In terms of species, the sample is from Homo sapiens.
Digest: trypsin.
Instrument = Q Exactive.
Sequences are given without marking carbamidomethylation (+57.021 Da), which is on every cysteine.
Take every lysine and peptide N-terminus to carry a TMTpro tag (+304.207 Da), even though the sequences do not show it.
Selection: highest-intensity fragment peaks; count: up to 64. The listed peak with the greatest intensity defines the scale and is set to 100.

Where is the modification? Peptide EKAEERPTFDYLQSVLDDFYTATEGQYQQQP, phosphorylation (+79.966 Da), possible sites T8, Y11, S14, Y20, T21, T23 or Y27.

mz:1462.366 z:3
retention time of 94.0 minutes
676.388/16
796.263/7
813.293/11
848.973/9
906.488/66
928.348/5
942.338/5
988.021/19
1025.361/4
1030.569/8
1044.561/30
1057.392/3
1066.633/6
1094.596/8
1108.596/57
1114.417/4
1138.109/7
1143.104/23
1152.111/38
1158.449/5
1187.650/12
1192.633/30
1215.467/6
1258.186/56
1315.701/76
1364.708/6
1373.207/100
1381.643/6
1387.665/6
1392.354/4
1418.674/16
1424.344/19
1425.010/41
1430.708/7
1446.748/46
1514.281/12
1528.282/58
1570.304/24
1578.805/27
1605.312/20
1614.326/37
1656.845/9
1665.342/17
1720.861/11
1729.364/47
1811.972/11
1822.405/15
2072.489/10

Site = Y27; peptide = EKAEERPTFDYLQSVLDDFYTATEGQY(ph)QQQP. The evidence from y7 at 928.348, y8 at 1057.392 and b24++ at 1729.364 fits Y27 and not T23. Ion evidence (b21++ at 1578.805, b22++ at 1614.326 and b24++ at 1729.364) fits Y27, not T21. Y27 accounts for b20++ at 1528.282, b22++ at 1614.326 and b24++ at 1729.364, which Y20 cannot do.

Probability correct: 99%
Fragment annotation:
676.39,b6++
848.97,b9++
906.49,b10++
928.35,y7
988.02,b11++
1044.56,b12++
1057.39,y8
1066.63,b4
1108.60,b13++
1143.10,b14-H2O++
1152.11,b14++
1158.45,y9
1192.63,b15-H2O++
1258.19,b16++
1315.70,b17++
1364.71,b18-NH3++
1373.21,b18++
1446.75,b19++
1528.28,b20++
1570.30,b21-NH3++
1578.81,b21++
1605.31,b22-H2O++
1614.33,b22++
1720.86,b24-NH3++
1729.36,b24++
1811.97,b10